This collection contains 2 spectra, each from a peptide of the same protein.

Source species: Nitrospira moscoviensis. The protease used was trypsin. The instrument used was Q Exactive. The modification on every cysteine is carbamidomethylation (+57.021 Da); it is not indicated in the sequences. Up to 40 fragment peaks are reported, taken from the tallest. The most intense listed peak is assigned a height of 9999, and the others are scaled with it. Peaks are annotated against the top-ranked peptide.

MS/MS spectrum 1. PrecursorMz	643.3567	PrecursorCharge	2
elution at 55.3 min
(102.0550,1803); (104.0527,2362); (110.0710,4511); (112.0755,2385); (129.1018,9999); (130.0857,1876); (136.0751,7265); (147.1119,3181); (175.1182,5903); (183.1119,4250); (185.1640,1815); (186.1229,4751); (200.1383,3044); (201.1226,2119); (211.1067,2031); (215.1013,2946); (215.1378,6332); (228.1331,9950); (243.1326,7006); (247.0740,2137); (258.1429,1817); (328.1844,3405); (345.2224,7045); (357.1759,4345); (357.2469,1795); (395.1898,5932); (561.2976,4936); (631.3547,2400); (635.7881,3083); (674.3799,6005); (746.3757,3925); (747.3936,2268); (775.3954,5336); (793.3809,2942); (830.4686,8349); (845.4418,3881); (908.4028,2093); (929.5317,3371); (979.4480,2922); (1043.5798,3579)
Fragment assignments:
y1 +R: 175.1182
y3 +LG: 345.2224
y5 +TD: 561.2976
y6 +L: 674.3799
y7 +K(fo): 830.4686
y8 +V: 929.5317
y9 +N: 1043.5798
b2 +LE: 243.1326
b3 +N: 357.1759
a2: 215.1378
Imm-E: 102.0550
Top candidate: LENVK(fo)LTDLGR
Certainty: 0.90

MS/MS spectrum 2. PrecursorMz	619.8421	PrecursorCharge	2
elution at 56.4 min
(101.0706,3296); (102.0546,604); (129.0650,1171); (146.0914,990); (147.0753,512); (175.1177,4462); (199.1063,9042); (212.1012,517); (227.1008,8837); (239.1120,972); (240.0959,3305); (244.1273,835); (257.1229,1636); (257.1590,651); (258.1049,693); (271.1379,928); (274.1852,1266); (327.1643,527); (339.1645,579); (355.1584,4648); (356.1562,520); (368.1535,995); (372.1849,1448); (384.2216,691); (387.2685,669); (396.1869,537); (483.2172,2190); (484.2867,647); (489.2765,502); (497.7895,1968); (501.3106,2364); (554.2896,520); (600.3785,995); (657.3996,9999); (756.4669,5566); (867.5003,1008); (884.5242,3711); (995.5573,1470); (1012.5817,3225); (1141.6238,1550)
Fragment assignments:
y1 +R: 175.1177
y2 +V: 274.1852
y3 +I: 387.2685
y4 +N: 501.3106
y5 +V: 600.3785
y6 +G: 657.3996
y7 +V: 756.4669
y8 +Q: 884.5242
y9 +Q: 1012.5817
y10 +E: 1141.6238
b2 +PE: 227.1008
b3 +Q: 355.1584
b4 +Q: 483.2172
y2-17: 257.1590
y4-17: 484.2867
y8-17: 867.5003
y9-17: 995.5573
a2: 199.1063
a3: 327.1643
int. EQ-18: 240.0959
int. QQ: 257.1229
int. EQ: 258.1049
int. GVN: 271.1379
int. QVGV: 384.2216
Imm-Q: 101.0706
Imm-E: 102.0546
Top candidate: PEQQVGVNIVR
Certainty: 0.99

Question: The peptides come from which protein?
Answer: Chaperonin GroEL (groEL, A0A0K2G9S5).

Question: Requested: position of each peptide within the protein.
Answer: LENVKLTDLGR (308-318), PEQQVGVNIVR (432-442).

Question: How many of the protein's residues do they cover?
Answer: Sequence coverage is 4% (22 of 545 residues).